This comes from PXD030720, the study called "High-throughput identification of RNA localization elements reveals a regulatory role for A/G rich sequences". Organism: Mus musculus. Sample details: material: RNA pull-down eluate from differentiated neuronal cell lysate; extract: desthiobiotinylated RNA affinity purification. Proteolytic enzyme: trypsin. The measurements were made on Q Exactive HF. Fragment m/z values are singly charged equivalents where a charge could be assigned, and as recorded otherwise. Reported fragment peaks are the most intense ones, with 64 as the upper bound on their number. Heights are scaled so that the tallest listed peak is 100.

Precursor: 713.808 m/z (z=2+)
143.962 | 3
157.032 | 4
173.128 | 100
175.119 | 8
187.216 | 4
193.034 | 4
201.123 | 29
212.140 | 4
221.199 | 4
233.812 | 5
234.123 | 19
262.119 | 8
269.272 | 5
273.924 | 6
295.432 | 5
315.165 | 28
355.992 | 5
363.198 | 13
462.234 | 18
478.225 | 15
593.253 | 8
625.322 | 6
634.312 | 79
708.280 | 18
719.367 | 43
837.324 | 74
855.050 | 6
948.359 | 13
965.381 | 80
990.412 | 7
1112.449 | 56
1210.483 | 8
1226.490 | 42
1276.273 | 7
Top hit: SLNFQEDDDTSR (very strong)
Elemental formula: C57H87N17O26; Calculated mass: 1425.6008 Da; Share of listed intensity explained: 72%; Protein: Phosphorylated adapter RNA export protein (Phax, Q9JJT9); Protein positions: 331-342; Protein's organism: Mus musculus; Neutral mass: 1425.601 Da
Fragment ions:
143.962 | 3 <?>
157.032 | 4 <?>
173.128 | 100 <a2>
175.119 | 8 <y1>
187.216 | 4 <?>
193.034 | 4 <?>
201.123 | 29 <b2>
212.140 | 4 <?>
221.199 | 4 <?>
233.812 | 5 <?>
234.123 | 19 <internal-NF-28>
262.119 | 8 <internal-NF>
269.272 | 5 <?>
273.924 | 6 <?>
295.432 | 5 <?>
315.165 | 28 <b3>
355.992 | 5 <?>
363.198 | 13 <y3>
462.234 | 18 <b4>
478.225 | 15 <y4>
593.253 | 8 <y5>
625.322 | 6 <?>
634.312 | 79 <?>
708.280 | 18 <y6>
719.367 | 43 <?>
837.324 | 74 <y7>
855.050 | 6 <?>
948.359 | 13 <y8-17>
965.381 | 80 <y8>
990.412 | 7 <?>
1112.449 | 56 <y9>
1210.483 | 8 <?>
1226.490 | 42 <y10>
1276.273 | 7 <?>